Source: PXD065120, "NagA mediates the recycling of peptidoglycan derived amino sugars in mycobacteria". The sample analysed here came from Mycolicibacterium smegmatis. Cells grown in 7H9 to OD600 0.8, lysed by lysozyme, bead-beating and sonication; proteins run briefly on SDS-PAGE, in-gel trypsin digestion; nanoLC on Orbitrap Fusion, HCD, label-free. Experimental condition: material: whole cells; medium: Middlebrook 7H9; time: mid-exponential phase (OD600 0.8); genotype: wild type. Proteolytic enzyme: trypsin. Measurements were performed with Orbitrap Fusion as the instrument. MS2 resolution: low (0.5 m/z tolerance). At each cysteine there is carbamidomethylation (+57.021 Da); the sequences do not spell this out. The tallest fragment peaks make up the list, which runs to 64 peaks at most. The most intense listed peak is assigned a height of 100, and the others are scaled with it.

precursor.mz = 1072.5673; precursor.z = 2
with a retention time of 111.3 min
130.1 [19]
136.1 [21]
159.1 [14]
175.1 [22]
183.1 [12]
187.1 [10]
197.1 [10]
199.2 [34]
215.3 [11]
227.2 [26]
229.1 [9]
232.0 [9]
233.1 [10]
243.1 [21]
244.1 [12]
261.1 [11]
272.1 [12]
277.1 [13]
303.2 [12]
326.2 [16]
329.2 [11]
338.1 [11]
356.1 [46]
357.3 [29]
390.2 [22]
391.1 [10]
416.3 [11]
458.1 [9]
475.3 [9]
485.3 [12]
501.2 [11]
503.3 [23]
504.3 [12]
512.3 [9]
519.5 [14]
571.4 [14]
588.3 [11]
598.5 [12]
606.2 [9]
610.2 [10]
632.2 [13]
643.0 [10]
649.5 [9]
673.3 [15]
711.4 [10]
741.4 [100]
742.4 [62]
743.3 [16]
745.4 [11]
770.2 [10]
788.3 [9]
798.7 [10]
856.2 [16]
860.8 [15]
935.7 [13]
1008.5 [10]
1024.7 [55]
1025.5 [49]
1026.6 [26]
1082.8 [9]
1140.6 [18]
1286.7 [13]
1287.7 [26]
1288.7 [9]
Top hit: LIELFELFDPADPEVIAGR - 98%
PTMs: none | Elemental formula: C100H154N22O30 | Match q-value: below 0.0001 | Organism: Mycolicibacterium smegmatis | Observed mass: 2143.120 Da | Residues the ladder does not order: L4-E6, F8-D9, P10-A11, P13-V15
Ions assigned:
130.1 [19] none
136.1 [21] none
159.1 [14] none
175.1 [22] y(1)
183.1 [12] none
187.1 [10] none
197.1 [10] none
199.2 [34] a(2)
215.3 [11] none
227.2 [26] b(2)
229.1 [9] none
232.0 [9] y(2)
233.1 [10] none
243.1 [21] none
244.1 [12] none
261.1 [11] none
272.1 [12] none
277.1 [13] none
303.2 [12] y(3)
326.2 [16] none
329.2 [11] none
338.1 [11] b(3)-H2O
356.1 [46] b(3)
357.3 [29] none
390.2 [22] none
391.1 [10] none
416.3 [11] y(4)
458.1 [9] none
475.3 [9] none
485.3 [12] none
501.2 [11] none
503.3 [23] none
504.3 [12] none
512.3 [9] none
519.5 [14] none
571.4 [14] none
588.3 [11] a(5)
598.5 [12] b(5)-H2O
606.2 [9] none
610.2 [10] none
632.2 [13] none
643.0 [10] none
649.5 [9] none
673.3 [15] none
711.4 [10] none
741.4 [100] y(7)
742.4 [62] y(7) isotope
743.3 [16] none
745.4 [11] b(6)
770.2 [10] none
788.3 [9] none
798.7 [10] none
856.2 [16] y(8)
860.8 [15] none
935.7 [13] none
1008.5 [10] none
1024.7 [55] y(10)
1025.5 [49] none
1026.6 [26] none
1082.8 [9] none
1140.6 [18] none
1286.7 [13] y(12)
1287.7 [26] none
1288.7 [9] none